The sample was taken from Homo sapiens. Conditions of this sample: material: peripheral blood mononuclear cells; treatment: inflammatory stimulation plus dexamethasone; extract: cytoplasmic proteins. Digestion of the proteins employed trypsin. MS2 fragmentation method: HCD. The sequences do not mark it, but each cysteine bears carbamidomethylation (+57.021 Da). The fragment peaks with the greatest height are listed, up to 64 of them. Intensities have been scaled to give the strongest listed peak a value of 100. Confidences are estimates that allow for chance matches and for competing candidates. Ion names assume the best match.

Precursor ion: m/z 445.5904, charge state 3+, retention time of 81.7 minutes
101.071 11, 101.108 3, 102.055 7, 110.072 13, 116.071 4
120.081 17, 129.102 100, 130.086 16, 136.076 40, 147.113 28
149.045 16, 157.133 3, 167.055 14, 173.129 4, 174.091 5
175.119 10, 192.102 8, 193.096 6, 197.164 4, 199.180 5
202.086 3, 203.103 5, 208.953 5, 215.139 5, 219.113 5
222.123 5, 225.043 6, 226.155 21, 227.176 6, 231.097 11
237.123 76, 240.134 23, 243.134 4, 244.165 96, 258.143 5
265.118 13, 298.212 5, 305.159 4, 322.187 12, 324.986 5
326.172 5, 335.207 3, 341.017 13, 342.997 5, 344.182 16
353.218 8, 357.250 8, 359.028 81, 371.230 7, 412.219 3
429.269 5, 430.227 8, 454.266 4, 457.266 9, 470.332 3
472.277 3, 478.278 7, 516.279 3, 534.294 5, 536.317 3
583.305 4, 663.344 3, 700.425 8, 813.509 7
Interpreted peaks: 101.108 [immonium K], 102.055 [immonium E], 129.102 [y1-18], 130.086 [y1-17], 136.076 [immonium Y], 147.113 [y1], 226.155 [y2-18], 237.123 [a2], 244.165 [y2], 265.118 [b2], 326.172 [LTE-18 internal], 344.182 [LTE internal], 353.218 [EKL-18 internal], 357.250 [y3], 371.230 [EKL internal], 457.266 [LTEI internal], 470.332 [y4], 472.277 [EKLT internal], 534.294 [YEKL internal], 700.425 [y6], 813.509 [y7]
Candidate sequences:
1) TYEKLTEIIPK | 99%
PTMs: none
Chemical formula: C62H103N13O19
Calculated monoisotopic mass: 1333.7493 Da